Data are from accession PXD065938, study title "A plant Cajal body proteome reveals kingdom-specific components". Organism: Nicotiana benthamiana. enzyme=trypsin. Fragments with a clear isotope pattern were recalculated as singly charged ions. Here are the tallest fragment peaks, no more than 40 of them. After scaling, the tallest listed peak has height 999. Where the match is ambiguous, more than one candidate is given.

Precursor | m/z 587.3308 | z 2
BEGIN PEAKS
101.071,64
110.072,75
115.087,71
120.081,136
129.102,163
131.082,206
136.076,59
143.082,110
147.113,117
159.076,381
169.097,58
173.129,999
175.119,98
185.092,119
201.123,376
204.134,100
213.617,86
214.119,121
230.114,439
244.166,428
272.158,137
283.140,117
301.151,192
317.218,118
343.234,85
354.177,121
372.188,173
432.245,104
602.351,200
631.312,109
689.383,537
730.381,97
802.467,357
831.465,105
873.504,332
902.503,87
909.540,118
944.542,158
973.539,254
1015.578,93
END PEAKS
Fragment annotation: y1-H2O at 129.102, y1 at 147.113, a2 at 173.129, b2 at 201.123, y2 at 244.166, b3 at 272.158, y3 at 343.234, y7 at 831.465, y8 at 902.503, y9-CH4SO at 909.540, y9 at 973.539
First choice: TVAAM(+15.99)DLLVPK, confident
Modifications: oxidation on M5
Chemical formula: C52H92N12O16S
Precursor error: -0.4 ppm
Cleavages seen: 6 of 10
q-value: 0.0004
Neutral mass: 1172.647 Da
Order not shown by the fragments: T1-V2, M5-L8